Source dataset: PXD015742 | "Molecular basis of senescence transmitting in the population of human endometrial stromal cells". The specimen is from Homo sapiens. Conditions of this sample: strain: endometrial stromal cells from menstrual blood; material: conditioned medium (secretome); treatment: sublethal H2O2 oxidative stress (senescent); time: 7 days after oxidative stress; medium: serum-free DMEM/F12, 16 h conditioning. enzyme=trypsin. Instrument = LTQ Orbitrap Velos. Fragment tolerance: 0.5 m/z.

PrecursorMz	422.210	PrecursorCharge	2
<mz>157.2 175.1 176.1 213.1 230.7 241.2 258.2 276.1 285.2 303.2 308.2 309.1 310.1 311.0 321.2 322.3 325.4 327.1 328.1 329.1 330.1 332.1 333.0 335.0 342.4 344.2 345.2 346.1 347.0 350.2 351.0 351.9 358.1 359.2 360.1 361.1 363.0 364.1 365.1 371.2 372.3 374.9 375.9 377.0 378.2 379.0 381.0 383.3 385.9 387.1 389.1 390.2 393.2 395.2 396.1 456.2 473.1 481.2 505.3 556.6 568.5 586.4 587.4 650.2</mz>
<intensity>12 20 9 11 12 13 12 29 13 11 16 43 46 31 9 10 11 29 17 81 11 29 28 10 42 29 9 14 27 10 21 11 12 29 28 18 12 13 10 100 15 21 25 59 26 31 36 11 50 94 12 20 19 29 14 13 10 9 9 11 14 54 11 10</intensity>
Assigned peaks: y1 175.1, y3 371.2, y5 586.4, y6^2+ 342.4, b2 258.2, b4 473.1, y1-H2O 157.2, b3-H2O 327.1, y3 M+1 372.3, y5 M+1 587.4
Rank 1: C[Carbamidomethyl]PSQPVR
How sure: high, 99%
Could also be: n/a
PTMs: carbamidomethylation on C1
Chemical formula: C34H58N12O11S
Calculated monoisotopic mass: 842.4069 Da
Protein: Procollagen C-endopeptidase enhancer 1 (PCOLCE, Q15113)
Position in protein: 437-443
Protein's organism: Homo sapiens
Stretches of unproven order: S3-Q4, P5-V6